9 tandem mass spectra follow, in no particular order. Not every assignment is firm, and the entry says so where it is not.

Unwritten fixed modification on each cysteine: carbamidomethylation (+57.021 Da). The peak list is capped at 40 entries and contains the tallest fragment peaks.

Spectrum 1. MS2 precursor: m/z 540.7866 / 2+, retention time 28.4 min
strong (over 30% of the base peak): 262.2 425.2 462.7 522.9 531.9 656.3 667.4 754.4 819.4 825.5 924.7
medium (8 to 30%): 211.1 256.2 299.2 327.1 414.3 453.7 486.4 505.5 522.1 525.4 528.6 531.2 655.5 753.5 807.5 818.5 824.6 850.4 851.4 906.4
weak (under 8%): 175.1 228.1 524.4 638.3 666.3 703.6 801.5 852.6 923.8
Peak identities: y1 +R (175.1), y2 +S (262.2), y3 +Y (425.2), y5 +Q[+0.9840]L (667.4), y6 +S (754.4), y7 +A (825.5), y8 +V (924.7), y8++ (462.7), b3 +GVV (256.2), b4 +A (327.1), b5 +S (414.3), b7 +Q[+0.9840]L (656.3), b8 +Y (819.4), b9 +S (906.4), y7-H2O (807.5), b7-H2O (638.3), b8-H2O (801.5), a3 (228.1), a4 (299.2), precursor-H2O++ (531.9)
Proposed peptide: GVVASQ[+0.9840]LYSR - high

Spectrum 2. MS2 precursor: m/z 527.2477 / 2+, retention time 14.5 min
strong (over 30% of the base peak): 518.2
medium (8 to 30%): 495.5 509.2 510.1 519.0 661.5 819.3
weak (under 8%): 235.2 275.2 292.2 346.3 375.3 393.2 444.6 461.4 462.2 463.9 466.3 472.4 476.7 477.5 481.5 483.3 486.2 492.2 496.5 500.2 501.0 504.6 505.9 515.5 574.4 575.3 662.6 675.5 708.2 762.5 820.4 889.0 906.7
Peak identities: y3 +AQK (346.3), y4 +D (461.4), y5 +L (574.4), y6 +S (661.5), y7 +T (762.5), b2 +M[+15.9949]S (235.2), b4 +GT (393.2), precursor-H2O++ (518.2), y6 iso1 (662.6)
Proposed peptide: M[+15.9949]SGTSLDAQK - very high

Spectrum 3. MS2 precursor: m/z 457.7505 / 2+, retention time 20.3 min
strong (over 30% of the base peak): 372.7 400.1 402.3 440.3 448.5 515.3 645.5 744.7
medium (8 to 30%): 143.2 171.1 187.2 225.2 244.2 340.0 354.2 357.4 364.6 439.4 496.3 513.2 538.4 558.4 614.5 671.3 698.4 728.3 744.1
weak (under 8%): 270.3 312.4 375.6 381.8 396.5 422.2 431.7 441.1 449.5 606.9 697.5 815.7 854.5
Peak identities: y4 (402.3), y5 +L (515.3), y6 +V (614.5), y7 +N (728.3), y7++ (364.6), y8++ +D (422.2), b2 +AD (187.2), b4 +NV (400.1), b5 +L (513.2), b5-NH3 (496.3), precursor-H2O++ (448.5)
Proposed peptide: ADNVLPGTK - high

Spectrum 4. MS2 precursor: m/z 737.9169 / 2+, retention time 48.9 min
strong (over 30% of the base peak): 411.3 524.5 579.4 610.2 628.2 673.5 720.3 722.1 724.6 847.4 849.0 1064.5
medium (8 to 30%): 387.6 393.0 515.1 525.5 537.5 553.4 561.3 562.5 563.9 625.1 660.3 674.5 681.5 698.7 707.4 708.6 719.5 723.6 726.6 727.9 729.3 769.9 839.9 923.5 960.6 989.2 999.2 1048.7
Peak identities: y4 (411.3), y8 (847.4), y9 +I (960.6), b5 (515.1), b6 +I (628.2), b10 (1064.5), b6-H2O (610.2), y10++ or y5 (524.5)
Proposed peptide: VVDNSIIPIIPSAH - moderate

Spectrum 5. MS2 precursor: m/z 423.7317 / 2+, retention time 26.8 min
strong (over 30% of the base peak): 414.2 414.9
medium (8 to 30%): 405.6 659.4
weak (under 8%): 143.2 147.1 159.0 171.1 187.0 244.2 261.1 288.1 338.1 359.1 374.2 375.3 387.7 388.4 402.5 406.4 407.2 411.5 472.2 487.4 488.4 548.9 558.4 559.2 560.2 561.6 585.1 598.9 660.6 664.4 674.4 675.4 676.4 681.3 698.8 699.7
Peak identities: b2 +DA (187.0), b3 +T (288.1), b5 +AL (472.2), a2 (159.0), precursor-H2O++ (414.2)
Proposed peptide: DATALIN[+0.9840]K - moderate; else DATALINK selected as M+1 - very low
The extra dalton could be deamidation or an isotope peak.

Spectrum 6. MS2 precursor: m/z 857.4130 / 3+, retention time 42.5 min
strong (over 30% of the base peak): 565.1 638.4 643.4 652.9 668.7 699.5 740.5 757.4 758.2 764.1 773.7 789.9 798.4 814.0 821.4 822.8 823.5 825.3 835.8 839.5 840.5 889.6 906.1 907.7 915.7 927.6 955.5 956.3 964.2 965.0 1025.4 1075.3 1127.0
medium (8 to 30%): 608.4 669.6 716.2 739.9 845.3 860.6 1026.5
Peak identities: y6 (643.4), y7 +N (757.4), y9 +GI (927.6), y14++ (716.2), y15++ +N[+0.9840] (773.7), b18++ (907.7), b22++ (1127.0), b15-H2O++ (739.9), y16++ or b16++ (822.8), y7 iso1 (758.2)
Proposed peptide: TVHMEGVTAVN[+0.9840]GGELM[+15.9949]GINPNLGDK - low

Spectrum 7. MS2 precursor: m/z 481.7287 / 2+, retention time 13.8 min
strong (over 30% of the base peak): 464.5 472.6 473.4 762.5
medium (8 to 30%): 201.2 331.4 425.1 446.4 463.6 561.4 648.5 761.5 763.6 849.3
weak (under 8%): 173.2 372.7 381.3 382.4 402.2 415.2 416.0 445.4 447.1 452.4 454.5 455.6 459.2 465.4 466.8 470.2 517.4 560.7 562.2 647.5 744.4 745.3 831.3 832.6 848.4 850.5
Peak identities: y3 +GVR (331.4), y4 +N[+0.9840] (446.4), y5 +D (561.4), y6 +S (648.5), y7 +N (762.5), y8 +S (849.3), b2 +IS (201.2), b4 +NS (402.2), b5 +D (517.4), y7-H2O (744.4), y8-NH3 (832.6), a2 (173.2), precursor-H2O++ (472.6), y5 iso1 (562.2), y7 iso1 (763.6), y8 iso1 (850.5)
Proposed peptide: ISNSDN[+0.9840]GVR - high

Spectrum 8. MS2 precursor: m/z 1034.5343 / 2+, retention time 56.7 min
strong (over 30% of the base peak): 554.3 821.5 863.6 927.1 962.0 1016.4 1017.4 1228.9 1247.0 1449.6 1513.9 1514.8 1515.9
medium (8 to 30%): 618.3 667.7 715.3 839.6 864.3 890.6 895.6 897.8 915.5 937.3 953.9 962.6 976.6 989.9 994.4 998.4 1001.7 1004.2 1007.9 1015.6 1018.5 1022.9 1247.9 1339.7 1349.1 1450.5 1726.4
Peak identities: no assignments
Proposed peptide: unidentified

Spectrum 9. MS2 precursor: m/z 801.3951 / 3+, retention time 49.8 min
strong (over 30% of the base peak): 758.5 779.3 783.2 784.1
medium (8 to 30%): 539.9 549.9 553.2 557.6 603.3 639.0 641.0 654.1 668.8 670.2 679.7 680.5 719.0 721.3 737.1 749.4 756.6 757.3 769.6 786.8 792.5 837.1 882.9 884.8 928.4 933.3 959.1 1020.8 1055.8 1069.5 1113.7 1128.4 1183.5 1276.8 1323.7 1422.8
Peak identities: no assignments
Proposed peptide: no confident match

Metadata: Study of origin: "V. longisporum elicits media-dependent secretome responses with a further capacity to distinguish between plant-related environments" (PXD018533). Sample species: Verticillium longisporum. The digest was prepared with trypsin. Tandem mass spectra were obtained on LTQ Orbitrap Velos by means of CID fragmentation. Fragment m/z values are accurate only to about 0.5.